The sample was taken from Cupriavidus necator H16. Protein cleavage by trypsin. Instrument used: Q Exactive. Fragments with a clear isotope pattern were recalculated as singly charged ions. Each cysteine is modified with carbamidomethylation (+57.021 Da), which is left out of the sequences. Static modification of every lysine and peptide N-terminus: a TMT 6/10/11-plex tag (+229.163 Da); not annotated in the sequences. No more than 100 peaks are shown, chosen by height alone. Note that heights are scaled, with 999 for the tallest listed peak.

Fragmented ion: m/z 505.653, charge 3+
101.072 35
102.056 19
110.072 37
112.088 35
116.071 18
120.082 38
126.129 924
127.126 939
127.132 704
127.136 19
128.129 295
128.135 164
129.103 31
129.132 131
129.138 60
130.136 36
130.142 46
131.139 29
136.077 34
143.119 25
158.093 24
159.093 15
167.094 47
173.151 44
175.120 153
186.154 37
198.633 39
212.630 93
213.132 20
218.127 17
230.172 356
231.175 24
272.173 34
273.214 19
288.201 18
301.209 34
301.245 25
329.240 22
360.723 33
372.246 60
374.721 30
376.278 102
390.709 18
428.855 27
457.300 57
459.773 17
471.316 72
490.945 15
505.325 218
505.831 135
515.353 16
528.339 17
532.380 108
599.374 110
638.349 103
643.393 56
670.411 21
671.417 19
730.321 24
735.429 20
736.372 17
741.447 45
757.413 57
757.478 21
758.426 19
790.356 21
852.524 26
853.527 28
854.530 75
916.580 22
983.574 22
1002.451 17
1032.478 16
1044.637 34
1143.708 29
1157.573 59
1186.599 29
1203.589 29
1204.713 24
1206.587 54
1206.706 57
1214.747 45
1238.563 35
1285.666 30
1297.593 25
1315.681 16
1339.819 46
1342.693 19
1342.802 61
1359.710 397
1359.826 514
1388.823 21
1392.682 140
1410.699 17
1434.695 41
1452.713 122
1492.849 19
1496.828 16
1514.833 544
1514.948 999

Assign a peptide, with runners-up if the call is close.
- AAVQAALEKR (prob. 99%)

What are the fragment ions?
1514.948 [parent] | 127.126 [reporter ion] | 126.129 [reporter ion] | 127.132 [reporter ion] | 230.172 [tag ion] | 128.129 [reporter ion] | 128.135 [reporter ion] | 175.120 [y1] | 129.132 [reporter ion] | 599.374 [b4] | 532.380 [y2] | 854.530 [b7] | 471.316 [b3] | 372.246 [b2] | 129.138 [reporter ion] | 130.142 [reporter ion] | 1214.747 [y9] | 741.447 [b6] | 130.136 [reporter ion] | 112.088 [immonium R-NH3] | 101.072 [immonium Q] | 1044.637 [y7] | 301.209 [b1] | 131.139 [reporter ion] | 1143.708 [y8] | 231.175 [tag ion M+1] | 158.093 [y1-NH3] | 916.580 [y6] | 983.574 [b8] | 757.478 [y4-NH3] | 670.411 [b5] | 102.056 [immonium E] | 273.214 [a1] | 127.136 [reporter ion] | 515.353 [y2-NH3]